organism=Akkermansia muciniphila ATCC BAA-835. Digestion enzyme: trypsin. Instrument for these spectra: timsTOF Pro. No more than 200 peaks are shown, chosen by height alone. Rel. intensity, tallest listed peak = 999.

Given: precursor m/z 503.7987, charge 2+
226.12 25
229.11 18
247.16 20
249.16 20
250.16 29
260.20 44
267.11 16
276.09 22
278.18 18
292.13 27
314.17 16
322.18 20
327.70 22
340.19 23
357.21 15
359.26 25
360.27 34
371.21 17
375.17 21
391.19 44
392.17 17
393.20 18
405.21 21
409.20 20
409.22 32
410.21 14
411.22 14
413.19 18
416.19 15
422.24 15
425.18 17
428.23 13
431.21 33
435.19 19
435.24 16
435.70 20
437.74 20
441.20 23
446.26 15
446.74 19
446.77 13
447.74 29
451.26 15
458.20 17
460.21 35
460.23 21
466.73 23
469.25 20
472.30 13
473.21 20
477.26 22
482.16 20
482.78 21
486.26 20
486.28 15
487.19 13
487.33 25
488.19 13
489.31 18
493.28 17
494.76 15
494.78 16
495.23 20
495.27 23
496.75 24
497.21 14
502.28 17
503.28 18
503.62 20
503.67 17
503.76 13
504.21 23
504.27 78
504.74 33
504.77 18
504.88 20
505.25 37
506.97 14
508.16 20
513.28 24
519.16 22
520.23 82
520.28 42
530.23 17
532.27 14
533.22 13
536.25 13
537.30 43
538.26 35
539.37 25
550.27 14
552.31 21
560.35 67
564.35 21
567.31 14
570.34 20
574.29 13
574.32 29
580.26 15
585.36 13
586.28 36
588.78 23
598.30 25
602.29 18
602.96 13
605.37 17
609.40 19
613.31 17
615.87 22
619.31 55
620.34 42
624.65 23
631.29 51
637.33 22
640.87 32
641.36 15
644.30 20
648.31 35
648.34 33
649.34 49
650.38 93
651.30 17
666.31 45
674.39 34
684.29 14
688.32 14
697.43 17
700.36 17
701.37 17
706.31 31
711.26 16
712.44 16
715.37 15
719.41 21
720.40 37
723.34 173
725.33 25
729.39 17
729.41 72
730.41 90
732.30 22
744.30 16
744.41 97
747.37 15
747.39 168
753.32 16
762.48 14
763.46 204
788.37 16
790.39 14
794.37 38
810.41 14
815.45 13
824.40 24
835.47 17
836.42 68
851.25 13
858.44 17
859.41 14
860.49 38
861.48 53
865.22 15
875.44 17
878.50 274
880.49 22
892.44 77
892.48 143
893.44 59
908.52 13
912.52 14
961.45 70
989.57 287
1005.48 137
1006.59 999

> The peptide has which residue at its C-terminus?
Lysine, symbol K.

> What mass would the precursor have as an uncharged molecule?
Subtract 1.00728 from the m/z and multiply the result by 2: 1005.583 Da.

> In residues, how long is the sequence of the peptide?
8 amino acid residues.

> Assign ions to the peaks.
parent 1006.59, y7 878.50, y6 763.46, b6 747.39, y5 650.38, y7-NH3 861.48, y2 260.20, b4 520.28, a5 620.34, b7 860.49, b5 648.34, b2-H2O 226.12, y3 359.26, y4 487.33, b3-NH3 340.19, a6 719.41, b6-H2O 729.39, b3 357.21

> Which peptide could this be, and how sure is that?
KDIYQVIK (0.99)

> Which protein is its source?
Large ribosomal subunit protein uL23 (rplW, B2UMT8), residues 2 to 9.

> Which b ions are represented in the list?
b3, b4, b5, b6 and b7.